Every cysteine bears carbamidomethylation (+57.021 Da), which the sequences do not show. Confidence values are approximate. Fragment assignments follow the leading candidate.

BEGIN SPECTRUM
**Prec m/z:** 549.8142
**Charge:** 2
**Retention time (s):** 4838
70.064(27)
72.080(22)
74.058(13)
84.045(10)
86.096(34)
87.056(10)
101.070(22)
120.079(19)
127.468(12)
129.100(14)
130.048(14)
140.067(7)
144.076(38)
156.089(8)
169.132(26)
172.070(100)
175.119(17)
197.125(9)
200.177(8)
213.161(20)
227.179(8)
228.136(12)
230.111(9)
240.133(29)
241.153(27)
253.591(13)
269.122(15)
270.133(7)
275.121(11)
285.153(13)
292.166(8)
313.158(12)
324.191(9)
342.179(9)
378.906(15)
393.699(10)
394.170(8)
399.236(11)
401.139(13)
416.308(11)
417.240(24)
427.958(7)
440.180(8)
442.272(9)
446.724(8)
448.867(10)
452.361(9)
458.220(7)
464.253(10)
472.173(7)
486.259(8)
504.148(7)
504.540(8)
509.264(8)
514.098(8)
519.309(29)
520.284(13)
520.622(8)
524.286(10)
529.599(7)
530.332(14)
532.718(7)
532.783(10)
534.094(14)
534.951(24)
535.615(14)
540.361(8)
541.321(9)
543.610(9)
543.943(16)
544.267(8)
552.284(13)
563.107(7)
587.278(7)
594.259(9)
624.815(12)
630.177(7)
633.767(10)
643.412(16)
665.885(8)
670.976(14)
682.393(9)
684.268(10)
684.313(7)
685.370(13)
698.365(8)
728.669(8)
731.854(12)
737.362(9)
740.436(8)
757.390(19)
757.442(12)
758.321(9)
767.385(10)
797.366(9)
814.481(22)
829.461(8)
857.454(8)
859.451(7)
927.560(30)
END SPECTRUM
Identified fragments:
  175.119 y1
  417.240 y3
  530.332 y4
  643.412 y5
  757.442 y6
  814.481 y7
  927.560 y8
  172.070 b1
  285.153 b2
  342.179 b3
  682.393 b6
  399.236 y3-18
  740.436 y6-17
  552.284 b5-17
  144.076 a1
  84.045 E-18 immonium
  86.096 L/I immonium
  87.056 N immonium
  101.070 Q immonium
Peptide call: [+43.0058]-QLGNILLER (prob. 90%)
Mods: carbamylation on the N-terminus
Elemental formula: C47H83N15O15
Calculated monoisotopic mass: 1097.6193 Da
Intensity explained: 31%
Cleavages seen: 7 of 8
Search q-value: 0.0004
From protein: Small ribosomal subunit protein eS17 (rps17E, I3R7F4)
Observed mass: 1097.614 Da
Order not shown by the fragments: L7-E8

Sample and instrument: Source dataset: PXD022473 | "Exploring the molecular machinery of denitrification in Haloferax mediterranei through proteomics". The sample comes from Haloferax mediterranei ATCC 33500. The sample: strain: R-4 (ATCC 33500); material: membrane fraction (detergent micelles); genotype: wild type; treatment: anaerobic with 50 mM nitrate (denitrifying); time: 6 days anaerobic incubation; medium: 20% salt water with 0.5% yeast extract; extract: Triton X-100 solubilised membrane proteins; method: reversed-phase peptide LC, positive ESI QTOF, Auto MS/MS. Digestion enzyme: trypsin. Fragmentation was done with CID.